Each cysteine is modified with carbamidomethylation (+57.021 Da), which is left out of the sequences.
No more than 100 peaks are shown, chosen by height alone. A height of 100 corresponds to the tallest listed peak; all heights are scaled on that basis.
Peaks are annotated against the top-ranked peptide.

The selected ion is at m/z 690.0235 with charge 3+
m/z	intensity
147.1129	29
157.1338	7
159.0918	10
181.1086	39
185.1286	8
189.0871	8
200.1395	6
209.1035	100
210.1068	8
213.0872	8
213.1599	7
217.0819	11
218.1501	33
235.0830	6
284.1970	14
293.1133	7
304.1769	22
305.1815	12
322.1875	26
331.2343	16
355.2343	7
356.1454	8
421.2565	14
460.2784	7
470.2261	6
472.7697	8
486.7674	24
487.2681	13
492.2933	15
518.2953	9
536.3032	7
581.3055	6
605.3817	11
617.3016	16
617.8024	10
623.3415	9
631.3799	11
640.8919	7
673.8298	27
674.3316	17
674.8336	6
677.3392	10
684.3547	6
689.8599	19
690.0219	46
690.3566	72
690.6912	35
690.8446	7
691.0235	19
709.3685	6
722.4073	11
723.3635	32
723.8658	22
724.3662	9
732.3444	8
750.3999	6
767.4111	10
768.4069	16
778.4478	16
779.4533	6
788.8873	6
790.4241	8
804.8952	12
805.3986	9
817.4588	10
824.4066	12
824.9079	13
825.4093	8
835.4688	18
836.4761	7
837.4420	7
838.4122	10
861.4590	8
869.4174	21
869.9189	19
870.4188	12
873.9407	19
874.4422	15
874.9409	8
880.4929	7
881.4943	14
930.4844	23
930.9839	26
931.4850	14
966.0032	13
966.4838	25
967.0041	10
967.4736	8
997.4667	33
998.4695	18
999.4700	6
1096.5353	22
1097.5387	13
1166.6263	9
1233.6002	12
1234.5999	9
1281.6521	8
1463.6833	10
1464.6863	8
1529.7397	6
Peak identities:
ion	m/z
y1	147.11
internal-AI-CO	157.13
a2	181.11
internal-AI	185.13
y2-H2O	200.14
b2	209.10
b2 iso1	210.11
internal-IV	213.16
y2	218.15
internal-AIV	284.20
internal-YE	293.11
b3-H2O	304.18
b3	322.19
y3	331.23
internal-AIVA	355.23
b4	421.26
y4	460.28
b9++	486.77
b9++ iso1	487.27
b5	492.29
b10++	536.30
b6	605.38
y10++	617.30
y10++ iso1	617.80
y5	623.34
b12++	673.83
b12++ iso1	674.33
b12++ iso2	674.83
precursor+++	690.02
precursor+++ iso1	690.36
precursor+++ iso2	690.69
precursor+++ iso3	691.02
y6	722.41
b13++	723.36
b13++ iso1	723.87
b13++ iso2	724.37
y12++	732.34
y13++	788.89
b14++	804.90
b14++ iso1	805.40
b8-H2O	817.46
y14++	824.41
y14++ iso1	824.91
y14++ iso2	825.41
b8	835.47
b8 iso1	836.48
y7	837.44
b15++	869.42
b15++ iso1	869.92
b15++ iso2	870.42
y15++	873.94
y15++ iso1	874.44
y15++ iso2	874.94
y16++	930.48
y16++ iso1	930.98
y16++ iso2	931.49
y17++	966.00
y8	997.47
y8 iso1	998.47
y8 iso2	999.47
y9	1096.54
y9 iso1	1097.54
y10	1233.60
y10 iso1	1234.60
y12	1463.68
y12 iso1	1464.69
Best hit: HAIVAITEHVCDVYELAK (very high)
Modifications: only the fixed ones; Formula: C92H146N24O28S; Mass error: +1.3 ppm; Share of listed intensity explained: 78%; Bonds covered: 16 of 17; Protein's organism: Photorhabdus laumondii; Precursor neutral mass: 2067.049 Da; Stretches of unproven order: T7-E8
Likely co-fragmented peptide: SELSQHGVQPEEWGGETQFINVSAK (4+, m/z 690.08): b2 217.08, y3 305.18, y5 518.30, y6 631.38, y7 778.45, b8 838.41

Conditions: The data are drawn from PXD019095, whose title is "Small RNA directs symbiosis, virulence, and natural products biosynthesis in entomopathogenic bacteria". The material is from Photorhabdus laumondii. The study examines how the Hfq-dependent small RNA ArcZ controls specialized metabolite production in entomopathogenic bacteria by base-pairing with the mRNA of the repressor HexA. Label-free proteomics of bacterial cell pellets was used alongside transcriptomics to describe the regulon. Digestion was done with trypsin. Acquisition instrument: Q Exactive.